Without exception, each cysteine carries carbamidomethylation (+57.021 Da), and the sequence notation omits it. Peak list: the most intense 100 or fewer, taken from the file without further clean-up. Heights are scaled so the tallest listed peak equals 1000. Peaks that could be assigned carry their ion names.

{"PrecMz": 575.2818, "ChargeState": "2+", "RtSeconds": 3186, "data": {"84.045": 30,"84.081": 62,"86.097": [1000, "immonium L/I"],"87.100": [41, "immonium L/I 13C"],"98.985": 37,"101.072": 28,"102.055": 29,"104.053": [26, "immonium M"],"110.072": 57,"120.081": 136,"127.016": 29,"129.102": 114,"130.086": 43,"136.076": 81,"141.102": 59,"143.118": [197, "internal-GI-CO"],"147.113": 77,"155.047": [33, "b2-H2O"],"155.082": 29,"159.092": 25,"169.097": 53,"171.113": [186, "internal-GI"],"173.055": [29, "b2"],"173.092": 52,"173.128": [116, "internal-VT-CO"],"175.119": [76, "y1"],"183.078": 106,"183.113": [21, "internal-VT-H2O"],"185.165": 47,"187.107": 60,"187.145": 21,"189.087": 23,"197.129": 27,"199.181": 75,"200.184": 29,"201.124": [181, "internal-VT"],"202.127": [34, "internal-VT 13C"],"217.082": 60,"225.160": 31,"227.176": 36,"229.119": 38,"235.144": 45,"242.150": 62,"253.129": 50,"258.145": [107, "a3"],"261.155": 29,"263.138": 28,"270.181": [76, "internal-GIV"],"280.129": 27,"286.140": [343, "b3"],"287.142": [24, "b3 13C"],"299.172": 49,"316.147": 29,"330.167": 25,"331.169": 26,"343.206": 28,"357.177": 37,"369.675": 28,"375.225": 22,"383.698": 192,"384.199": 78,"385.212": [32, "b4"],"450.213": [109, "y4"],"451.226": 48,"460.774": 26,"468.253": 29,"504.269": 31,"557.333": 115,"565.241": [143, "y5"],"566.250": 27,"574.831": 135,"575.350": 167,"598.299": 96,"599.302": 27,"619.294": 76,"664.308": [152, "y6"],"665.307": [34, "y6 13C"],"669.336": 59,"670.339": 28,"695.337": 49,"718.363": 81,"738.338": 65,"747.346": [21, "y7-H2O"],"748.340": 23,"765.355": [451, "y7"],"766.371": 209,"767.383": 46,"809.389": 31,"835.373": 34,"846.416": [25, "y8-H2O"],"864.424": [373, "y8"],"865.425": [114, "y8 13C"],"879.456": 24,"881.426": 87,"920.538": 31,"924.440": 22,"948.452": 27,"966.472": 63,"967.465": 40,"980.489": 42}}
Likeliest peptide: DGIVTVDMSGR
Chance of being right: 0.99
Mods: none
Formula: C46H80N14O18S
Calculated monoisotopic mass: 1148.5496 Da
Precursor error: -0.5 ppm
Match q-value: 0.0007
Stretches of unproven order: D1-G2, M8-G10

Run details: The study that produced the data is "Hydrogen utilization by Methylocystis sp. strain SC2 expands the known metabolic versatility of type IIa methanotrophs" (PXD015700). The sample is from Methylocystis hydrogenophila. Experimental condition: strain: SC2; material: cells. The enzyme used for digestion was trypsin. Spectrometer: Q Exactive.